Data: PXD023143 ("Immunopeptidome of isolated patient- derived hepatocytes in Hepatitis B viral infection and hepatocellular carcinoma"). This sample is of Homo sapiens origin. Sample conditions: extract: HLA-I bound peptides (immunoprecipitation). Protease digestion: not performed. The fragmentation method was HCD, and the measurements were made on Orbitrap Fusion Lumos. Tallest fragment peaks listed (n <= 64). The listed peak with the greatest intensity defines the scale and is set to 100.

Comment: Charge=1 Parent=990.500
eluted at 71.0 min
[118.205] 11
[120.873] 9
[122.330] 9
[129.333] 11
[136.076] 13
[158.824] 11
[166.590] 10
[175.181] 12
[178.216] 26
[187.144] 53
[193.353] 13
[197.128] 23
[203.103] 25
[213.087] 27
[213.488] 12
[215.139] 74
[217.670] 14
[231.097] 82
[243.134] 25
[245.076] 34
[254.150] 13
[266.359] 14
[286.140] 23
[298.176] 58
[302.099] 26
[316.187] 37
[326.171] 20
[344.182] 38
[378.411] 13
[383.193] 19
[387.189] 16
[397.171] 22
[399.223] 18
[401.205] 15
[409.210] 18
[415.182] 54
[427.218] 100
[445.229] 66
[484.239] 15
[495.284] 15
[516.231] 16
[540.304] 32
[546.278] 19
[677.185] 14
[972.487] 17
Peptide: TELTTESPL, fairly high
PTMs: none | Chemical formula: C42H71N9O18 | Explained intensity: 42% | Cleavages seen: 5 of 8 | From protein: Solute carrier organic anion transporter family member 4A1 (SLCO4A1, Q96BD0) | Residues: 297-305 | Protein's organism: Homo sapiens | Order not shown by the fragments: T1-E2, S7-L9
Labelled peaks:
a2+ 203.103
b2+ 231.097
y3-H2O+ 298.176
y3+ 316.187
b3+ 344.182
internal-TESP 415.182
b4-H2O+ 427.218
b4+ 445.229
b5+ 546.278
parent-H2O+ 972.487